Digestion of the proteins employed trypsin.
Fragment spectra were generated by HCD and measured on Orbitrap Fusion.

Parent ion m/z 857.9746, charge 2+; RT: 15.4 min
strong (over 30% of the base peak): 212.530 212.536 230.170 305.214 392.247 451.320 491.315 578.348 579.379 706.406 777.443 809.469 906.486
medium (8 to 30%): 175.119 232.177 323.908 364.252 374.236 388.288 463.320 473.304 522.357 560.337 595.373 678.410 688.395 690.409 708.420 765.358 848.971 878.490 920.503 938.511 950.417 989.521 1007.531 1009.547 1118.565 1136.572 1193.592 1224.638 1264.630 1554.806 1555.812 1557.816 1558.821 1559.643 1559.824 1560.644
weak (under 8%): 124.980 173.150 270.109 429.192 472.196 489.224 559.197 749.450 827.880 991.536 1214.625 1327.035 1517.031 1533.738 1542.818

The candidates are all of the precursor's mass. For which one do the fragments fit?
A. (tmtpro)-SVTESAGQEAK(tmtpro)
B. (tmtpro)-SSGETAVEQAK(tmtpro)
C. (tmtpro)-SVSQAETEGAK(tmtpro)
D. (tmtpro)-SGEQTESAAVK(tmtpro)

Which one? C, (tmtpro)-SVSQAETEGAK(tmtpro). How many b and y ions match? 7 for A, 5 for B, 18 for C and 3 for D.

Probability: 99%
Assignments: y1 (451.320), y2 (522.357), y3 (579.379), y4 (708.420), y5 (809.469), y6 (938.511), y7 (1009.547), y9 (1224.638), b1 (392.247), b2 (491.315), b3 (578.348), b4 (706.406), b5 (777.443), b6 (906.486), b7 (1007.531), b8 (1136.572), b9 (1193.592), b10 (1264.630), y4-H2O (690.409), y6-H2O (920.503), y7-H2O (991.536), b2-H2O (473.304), b3-H2O (560.337), b4-H2O (688.395), b7-H2O (989.521), b8-H2O (1118.565), a1 (364.252), a2 (463.320), a4 (678.410), a5 (749.450), a6 (878.490), precursor-H2O++ (848.971), intact tag (305.214)